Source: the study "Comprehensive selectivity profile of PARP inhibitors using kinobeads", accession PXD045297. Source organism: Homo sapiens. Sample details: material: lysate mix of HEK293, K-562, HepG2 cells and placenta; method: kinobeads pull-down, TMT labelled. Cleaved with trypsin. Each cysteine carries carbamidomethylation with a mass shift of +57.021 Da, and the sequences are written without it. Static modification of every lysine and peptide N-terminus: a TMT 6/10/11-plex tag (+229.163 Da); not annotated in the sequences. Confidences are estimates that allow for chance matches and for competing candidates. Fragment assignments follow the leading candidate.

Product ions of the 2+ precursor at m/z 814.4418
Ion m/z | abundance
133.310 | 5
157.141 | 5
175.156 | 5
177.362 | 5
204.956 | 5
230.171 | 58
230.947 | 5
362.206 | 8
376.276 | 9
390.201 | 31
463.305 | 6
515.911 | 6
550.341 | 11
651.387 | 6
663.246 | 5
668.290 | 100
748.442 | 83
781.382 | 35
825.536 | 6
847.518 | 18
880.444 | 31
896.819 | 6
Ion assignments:
230.171 → cleaved tag
362.206 → a1+
376.276 → y1+
390.201 → b1+
463.305 → y2+
550.341 → y3+
651.387 → y4+
668.290 → b3+
748.442 → y5+
781.382 → b4+
847.518 → y6+
880.444 → b5+
Candidate peptides:
* CYDIVPTSSK	confident
Modified residues: only the fixed ones
Calculated mass: 1626.8693 Da
Intensity explained: 88%
Cleavages seen: 8 of 9
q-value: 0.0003
Protein: 5'-AMP-activated protein kinase subunit gamma-2 (PRKAG2, Q9UGJ0)
Position in protein: 270-279
Species: Homo sapiens
Observed mass: 1626.869 Da